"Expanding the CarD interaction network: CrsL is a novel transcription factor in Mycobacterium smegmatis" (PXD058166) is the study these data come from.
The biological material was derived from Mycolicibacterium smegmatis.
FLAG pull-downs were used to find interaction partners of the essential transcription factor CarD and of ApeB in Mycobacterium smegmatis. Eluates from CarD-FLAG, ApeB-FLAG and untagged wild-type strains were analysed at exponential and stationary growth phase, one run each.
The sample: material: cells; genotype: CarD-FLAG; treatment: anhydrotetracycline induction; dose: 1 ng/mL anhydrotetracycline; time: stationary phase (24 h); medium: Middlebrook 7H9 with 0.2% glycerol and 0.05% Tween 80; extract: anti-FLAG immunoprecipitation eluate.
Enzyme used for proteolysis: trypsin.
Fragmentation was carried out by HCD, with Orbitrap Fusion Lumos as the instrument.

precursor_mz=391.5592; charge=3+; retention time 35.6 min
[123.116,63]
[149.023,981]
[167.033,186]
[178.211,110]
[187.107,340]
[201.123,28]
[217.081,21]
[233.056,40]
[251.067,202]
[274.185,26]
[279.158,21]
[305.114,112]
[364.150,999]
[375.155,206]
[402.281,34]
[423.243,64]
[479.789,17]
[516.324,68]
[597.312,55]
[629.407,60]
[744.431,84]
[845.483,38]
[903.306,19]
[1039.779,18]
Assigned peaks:
274.185,y2 +VR
402.281,y3 +K
516.324,y4 +N
629.407,y5 +L
744.431,y6 +D
845.483,y7 +T
423.243,y7^2
479.789,y8^2 +L
187.107,a2
Putative peptide: DVLTDLNKVR
Probability: 0.99
Not ruled out: none in contention
Formula: C50H89N15O17
Share of listed intensity explained: 19%
Cleavages seen: 7 of 9
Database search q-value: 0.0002
From protein: Elongation factor G (fusA, A4ZHU4)
Organism: Mycolicibacterium smegmatis